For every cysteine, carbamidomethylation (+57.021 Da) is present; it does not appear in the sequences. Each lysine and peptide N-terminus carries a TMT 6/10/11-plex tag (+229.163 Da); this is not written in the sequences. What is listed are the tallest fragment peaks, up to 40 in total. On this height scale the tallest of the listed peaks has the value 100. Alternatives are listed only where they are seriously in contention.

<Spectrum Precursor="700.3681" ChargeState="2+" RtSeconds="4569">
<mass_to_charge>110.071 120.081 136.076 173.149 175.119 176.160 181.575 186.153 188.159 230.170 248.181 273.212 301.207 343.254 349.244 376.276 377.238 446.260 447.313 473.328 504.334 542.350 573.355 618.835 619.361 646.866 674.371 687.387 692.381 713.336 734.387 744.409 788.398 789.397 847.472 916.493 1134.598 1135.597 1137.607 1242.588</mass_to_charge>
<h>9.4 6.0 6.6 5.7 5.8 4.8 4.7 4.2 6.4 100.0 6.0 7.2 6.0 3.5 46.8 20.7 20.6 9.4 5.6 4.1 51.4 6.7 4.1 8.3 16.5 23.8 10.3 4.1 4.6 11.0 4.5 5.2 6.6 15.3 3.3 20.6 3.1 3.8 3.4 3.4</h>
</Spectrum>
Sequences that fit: {"AASLDGFYNGR": 0.40, "another sequence or form": 0.60}
Measured neutral mass: 1398.722 Da
Annotated peaks:
120.081 immonium F
136.076 immonium Y
175.119 y1
230.170 cleaved tag
273.212 a1
301.207 b1
687.387 b5
713.336 y6
744.409 b6

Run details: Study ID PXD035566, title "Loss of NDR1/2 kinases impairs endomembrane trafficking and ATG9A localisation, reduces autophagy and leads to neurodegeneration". This one is from Mus musculus. The sample: strain: C57BL/6J background; material: hippocampus; time: postnatal day 20; extract: total proteome (phospho-enrichment flow-through), high-pH reversed-phase fraction; tmt mix: 5 control and 5 Ndr1/2 double knockout hippocampi; fraction: high-pH fraction 4. Digestion was done with trypsin. The fragmentation method was HCD, and the measurements were made on Orbitrap Eclipse.